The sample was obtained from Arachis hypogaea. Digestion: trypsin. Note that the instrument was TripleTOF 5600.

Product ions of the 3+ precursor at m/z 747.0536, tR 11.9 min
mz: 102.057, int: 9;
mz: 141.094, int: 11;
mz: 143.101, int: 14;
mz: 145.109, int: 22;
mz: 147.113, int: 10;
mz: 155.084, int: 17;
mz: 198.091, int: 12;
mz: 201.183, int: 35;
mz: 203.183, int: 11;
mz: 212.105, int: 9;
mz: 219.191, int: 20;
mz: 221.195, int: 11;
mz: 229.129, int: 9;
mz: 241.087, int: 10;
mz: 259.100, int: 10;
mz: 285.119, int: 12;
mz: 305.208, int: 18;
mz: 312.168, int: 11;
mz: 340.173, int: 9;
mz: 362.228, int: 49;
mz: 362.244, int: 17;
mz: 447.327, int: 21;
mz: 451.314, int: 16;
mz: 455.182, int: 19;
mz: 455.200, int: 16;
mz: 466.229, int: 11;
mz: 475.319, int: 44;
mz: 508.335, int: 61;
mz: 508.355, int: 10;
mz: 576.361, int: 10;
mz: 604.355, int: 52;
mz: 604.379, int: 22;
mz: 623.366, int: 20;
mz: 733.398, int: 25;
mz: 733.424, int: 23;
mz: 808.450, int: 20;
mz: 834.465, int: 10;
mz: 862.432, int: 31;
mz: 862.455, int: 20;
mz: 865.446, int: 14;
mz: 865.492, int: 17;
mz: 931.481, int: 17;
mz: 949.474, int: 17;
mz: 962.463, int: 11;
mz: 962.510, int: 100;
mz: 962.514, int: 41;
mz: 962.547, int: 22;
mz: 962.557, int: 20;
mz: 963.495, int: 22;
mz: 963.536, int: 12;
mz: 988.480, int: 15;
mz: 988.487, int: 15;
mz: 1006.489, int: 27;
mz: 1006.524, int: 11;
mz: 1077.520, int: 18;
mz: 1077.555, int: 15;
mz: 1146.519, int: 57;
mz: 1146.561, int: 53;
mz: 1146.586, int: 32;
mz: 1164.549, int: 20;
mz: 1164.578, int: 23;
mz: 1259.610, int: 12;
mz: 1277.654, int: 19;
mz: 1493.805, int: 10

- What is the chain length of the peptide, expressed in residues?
  The peptide has 17 residues.

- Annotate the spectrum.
  451.314 y1 +K[iTRAQ8plex] | 508.335 y2 +G | 623.366 y3 +D | 808.450 y5 +GQ | 865.446 y6 +G | 962.514 y7 +P | 362.228 b1 +[iTRAQ8plex]-G | 475.319 b2 +I | 604.355 b3 +E | 733.398 b4 +E | 862.455 b5 +E | 949.474 b6 +S | 1006.489 b7 +G | 1077.520 b8 +A | 1164.578 b9 +S | 1277.654 b10 +L | 733.424 y4-H2O | 931.481 b6-H2O | 988.487 b7-H2O | 1146.561 b9-H2O | 1259.610 b10-H2O | 447.327 a2 | 576.361 a3 | 455.182 int PGGQD | 305.208 cleaved tag

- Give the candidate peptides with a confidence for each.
  - [iTRAQ8plex]-GIEEESGASLPGGQDGK[iTRAQ8plex]	0.99

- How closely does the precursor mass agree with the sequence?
  Error -8.9 ppm vs. calculated m/z 747.0603.

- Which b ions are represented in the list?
  b1, b2, b3, b4, b5, b6, b7, b8, b9 and b10.